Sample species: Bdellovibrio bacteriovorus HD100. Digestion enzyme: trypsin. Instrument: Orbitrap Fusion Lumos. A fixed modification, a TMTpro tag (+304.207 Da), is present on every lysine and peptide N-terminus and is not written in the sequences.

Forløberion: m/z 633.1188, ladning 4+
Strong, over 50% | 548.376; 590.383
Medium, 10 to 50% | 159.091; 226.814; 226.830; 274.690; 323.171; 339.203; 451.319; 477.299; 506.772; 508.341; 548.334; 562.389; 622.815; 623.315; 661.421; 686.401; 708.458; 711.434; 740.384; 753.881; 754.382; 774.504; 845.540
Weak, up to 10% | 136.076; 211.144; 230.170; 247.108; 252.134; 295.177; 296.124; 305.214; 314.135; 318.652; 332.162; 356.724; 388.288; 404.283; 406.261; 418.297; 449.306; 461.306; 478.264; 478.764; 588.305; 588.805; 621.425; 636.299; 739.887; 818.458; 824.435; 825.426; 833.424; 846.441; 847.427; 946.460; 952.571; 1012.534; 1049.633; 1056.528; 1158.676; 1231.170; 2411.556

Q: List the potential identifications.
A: VGSILAPSEPGPAPLQYPK
Match confidence: 99%

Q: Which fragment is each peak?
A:
548.376	y2
661.421	b4
845.540	b6
451.319	y1
774.504	b5
274.690	y2++
323.171	int(PGPA)
686.401	y10++
339.203	int(PLQ)
711.434	y3
548.334	b3
136.076	immonium Y
404.283	b1
252.134	int(PGP)
296.124	int(PSE-H2O)
305.214	intact tag
1049.633	y6
461.306	b2
314.135	int(PSE)
1158.676	b9
952.571	y5
Likely co-fragmented peptide: GVIDEHGYSPFWQSLGK (4+, m/z 632.84): y2 508.341, y3 621.425, y4 708.458, b5 818.458, b7 1012.534